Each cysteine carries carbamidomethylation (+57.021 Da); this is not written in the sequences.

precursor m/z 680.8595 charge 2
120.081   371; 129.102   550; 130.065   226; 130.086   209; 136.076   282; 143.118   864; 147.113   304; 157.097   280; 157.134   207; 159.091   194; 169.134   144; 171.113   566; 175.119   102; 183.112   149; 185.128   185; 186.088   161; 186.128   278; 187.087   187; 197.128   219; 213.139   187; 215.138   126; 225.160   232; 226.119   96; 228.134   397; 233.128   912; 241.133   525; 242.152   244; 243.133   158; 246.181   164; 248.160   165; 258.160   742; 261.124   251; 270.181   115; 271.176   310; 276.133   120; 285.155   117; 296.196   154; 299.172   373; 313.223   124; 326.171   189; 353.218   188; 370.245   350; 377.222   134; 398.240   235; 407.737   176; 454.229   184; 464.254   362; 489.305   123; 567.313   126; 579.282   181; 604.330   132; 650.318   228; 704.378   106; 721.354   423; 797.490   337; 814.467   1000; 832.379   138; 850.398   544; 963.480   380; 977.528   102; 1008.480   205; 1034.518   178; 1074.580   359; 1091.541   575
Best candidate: GLVGAIEAADSMVK
Probability: 0.99
Other candidates: -
Modifications: none; Chemical formula: C58H101N15O20S; Calculated monoisotopic mass: 1359.7068 Da; Error: -1.7 ppm; Explained intensity: 39%; Bonds covered: 12 of 13; Stretches of unproven order: G1-L2
Marked peaks: 147.113 [y1] | 246.181 [y2] | 377.222 [y3] | 464.254 [y4] | 579.282 [y5] | 650.318 [y6] | 721.354 [y7] | 850.398 [y8] | 963.480 [y9] | 1034.518 [y10] | 1091.541 [y11] | 171.113 [b2] | 270.181 [b3] | 398.240 [b5] | 129.102 [y1-H2O] | 130.086 [y1-NH3] | 143.118 [a2] | 370.245 [a5] | 228.134 [int(VGA)] | 242.152 [int(GAI)]

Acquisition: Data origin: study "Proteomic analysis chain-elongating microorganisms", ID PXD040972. Sample details: organism: Clostridium kluyveri-dominated enrichment culture; material: cell pellet; medium: mineral medium. The proteins had been digested by trypsin. Instrument: Q Exactive, HCD.